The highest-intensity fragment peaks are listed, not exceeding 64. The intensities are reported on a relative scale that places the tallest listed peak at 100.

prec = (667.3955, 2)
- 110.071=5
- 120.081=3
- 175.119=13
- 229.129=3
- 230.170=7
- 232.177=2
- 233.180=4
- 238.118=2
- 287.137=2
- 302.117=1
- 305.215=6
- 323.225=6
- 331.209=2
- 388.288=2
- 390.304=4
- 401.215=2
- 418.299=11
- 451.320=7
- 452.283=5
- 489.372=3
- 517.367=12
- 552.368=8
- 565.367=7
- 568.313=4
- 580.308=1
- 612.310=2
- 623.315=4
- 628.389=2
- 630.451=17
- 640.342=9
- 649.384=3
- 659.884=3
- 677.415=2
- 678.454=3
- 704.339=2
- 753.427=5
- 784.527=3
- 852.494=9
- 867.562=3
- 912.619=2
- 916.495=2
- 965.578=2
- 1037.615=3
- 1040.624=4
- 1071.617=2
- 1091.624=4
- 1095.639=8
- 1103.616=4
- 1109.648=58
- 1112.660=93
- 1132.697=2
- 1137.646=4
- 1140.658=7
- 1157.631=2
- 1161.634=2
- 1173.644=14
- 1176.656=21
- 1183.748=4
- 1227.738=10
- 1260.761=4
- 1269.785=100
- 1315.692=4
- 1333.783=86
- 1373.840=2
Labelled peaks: 175.119 y1, 704.339 y6, 916.495 y8, 418.299 b1, 517.367 b2, 630.451 b3, 784.527 b5, 287.137 y2-NH3, 640.342 y6-CH4SO, 753.427 y7-CH4SO, 852.494 y8-CH4SO, 867.562 b6-CH4SO, 390.304 a1, 489.372 a2, 1333.783 prec, 305.215 cleaved tag
Suggested sequence: [TMTpro]-LVLPGM[Oxidation]VER
Confidence: 55%
Runners-up: [TMTpro]-IVLPGM[Oxidation]VER, probability 35%
The sequence fits with Ile and with Leu.

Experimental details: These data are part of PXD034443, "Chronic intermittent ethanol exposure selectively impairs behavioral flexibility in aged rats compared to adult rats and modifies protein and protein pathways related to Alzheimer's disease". Material from Rattus norvegicus was analysed. Experimental condition: material: hippocampus; time: aged (70 weeks old at start); tmt mix: ethanol gavage and water gavage rats; fraction: 10. Protease: trypsin. Analysis was carried out on Q Exactive HF.